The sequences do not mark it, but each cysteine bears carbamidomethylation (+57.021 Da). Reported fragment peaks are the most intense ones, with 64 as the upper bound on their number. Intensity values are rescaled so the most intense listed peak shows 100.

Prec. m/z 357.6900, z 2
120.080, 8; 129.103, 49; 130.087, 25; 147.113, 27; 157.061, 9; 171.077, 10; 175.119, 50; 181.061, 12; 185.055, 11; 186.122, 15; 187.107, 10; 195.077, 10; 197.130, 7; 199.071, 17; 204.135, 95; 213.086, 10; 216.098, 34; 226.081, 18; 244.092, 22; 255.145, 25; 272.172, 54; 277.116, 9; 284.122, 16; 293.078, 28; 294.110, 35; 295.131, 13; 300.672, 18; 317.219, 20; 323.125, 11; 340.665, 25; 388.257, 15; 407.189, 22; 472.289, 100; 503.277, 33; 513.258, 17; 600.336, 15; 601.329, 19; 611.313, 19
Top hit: NPDAIGK
Est. probability: 90%
PTMs: none
Formula: C30H51N9O11
Calculated monoisotopic mass: 713.3708 Da
Precursor error: -7.5 ppm
Matched intensity: 36%
Backbone bonds with an ion: 6 of 6
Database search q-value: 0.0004
Identified fragments: 129.103 = y1-H2O; 130.087 = y1-NH3; 147.113 = y1; 186.122 = y2-H2O; 187.107 = y2-NH3; 195.077 = b2-NH3; 204.135 = y2; 300.672 = y6++; 317.219 = y3; 388.257 = y4; 503.277 = y5; 600.336 = y6

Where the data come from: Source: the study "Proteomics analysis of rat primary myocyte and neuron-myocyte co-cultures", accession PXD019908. The sample analysed here came from Rattus norvegicus. Proteins were digested with trypsin. The mass spectrometer was Q Exactive.